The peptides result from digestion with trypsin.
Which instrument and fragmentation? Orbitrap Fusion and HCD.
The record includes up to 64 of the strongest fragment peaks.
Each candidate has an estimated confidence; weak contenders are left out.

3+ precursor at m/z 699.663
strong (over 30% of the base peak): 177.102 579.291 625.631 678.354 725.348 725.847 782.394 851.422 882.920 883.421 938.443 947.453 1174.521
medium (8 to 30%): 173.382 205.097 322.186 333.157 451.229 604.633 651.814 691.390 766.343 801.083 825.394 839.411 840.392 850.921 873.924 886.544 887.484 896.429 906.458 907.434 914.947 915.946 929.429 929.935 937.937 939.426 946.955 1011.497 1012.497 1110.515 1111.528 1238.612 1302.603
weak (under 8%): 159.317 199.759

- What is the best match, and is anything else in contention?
  GFQSDIFKDYAM[Oxidation]VQEFR, almost certain

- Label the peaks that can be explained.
  a2 at 177.102, b2 at 205.097, y2 at 322.186, b3 at 333.157, y3 at 451.229, y4 at 579.291, y10 2+ at 651.814, y5 at 678.354, y11 2+ at 725.348, y11 2+ isotope at 725.847, y6 at 825.394, y13 2+ at 839.411, y14-CH4SO 2+ at 850.921, y14-CH4SO 2+ isotope at 851.422, y14-H2O 2+ at 873.924, y14 2+ at 882.920, y14 2+ isotope at 883.421, y7 at 896.429, y15-CH4SO 2+ at 914.947, y15-H2O 2+ at 937.937, y15-NH3 2+ at 938.443, y15 2+ at 946.955, y15 2+ isotope at 947.453, y9 at 1174.521, y10-CH4SO at 1238.612, y10 at 1302.603